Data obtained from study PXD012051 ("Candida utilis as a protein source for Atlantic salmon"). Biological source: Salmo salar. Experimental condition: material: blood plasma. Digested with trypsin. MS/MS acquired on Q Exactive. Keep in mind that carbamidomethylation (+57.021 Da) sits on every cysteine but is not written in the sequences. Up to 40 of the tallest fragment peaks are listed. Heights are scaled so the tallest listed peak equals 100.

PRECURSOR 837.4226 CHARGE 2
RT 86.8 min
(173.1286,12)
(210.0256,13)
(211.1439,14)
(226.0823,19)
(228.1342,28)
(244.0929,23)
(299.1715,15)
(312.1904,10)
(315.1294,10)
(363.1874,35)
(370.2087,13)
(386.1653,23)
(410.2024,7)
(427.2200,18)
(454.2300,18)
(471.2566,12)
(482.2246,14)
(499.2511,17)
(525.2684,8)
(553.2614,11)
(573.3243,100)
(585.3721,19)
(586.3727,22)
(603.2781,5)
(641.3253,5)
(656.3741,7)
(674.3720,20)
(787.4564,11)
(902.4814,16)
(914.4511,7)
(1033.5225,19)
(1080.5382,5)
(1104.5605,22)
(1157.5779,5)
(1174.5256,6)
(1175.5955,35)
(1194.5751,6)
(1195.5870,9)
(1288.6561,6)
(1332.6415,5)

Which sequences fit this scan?
1. AAENIAAMDLTPITDK 99%

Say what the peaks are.
211.1439 → internal-PI
226.0823 → internal-EN-H2O
228.1342 → internal-NI
244.0929 → internal-EN
299.1715 → internal-NIA
312.1904 → internal-LTP
315.1294 → internal-AEN
363.1874 → y3
370.2087 → internal-NIAA
386.1653 → b4
427.2200 → internal-DLTP
471.2566 → a5
482.2246 → b5-NH3
499.2511 → b5
553.2614 → b6-NH3
573.3243 → y5
641.3253 → b7
674.3720 → y6
787.4564 → y7
902.4814 → y8
1033.5225 → y9
1104.5605 → y10
1157.5779 → y11-H2O
1175.5955 → y11